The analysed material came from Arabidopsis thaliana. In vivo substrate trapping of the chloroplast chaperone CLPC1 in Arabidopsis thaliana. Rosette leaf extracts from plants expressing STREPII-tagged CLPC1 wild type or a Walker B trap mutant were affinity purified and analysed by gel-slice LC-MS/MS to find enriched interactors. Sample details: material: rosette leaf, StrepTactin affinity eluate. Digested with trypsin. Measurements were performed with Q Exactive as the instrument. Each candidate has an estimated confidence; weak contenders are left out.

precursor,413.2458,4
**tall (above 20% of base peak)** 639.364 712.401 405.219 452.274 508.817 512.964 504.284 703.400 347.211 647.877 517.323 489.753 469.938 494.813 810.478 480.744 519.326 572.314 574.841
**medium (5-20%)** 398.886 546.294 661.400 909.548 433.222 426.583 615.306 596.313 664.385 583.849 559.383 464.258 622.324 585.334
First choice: ILEQEKVHNLVTVK, secure, 99%
Modifications: none
Molecular formula: C74H128N20O22
Calculated mass: 1648.9512 Da
Mass error: +1.7 ppm
Intensity explained: 44%
Bond coverage: 8 of 13
Residues the ladder does not order: H8-N9, L10-K14
Ion assignments:
559.383	y5
810.478	y7 +HN
909.548	y8 +V
519.326	y9 2+ +K
583.849	y10 2+ +E
647.877	y11 2+ +Q
712.401	y12 2+ +E
512.964	y13 3+ +L
546.294	b9 2+
574.841	y10-H2O 2+
639.364	y11-NH3 2+
703.400	y12-H2O 2+
464.258	internal VHNL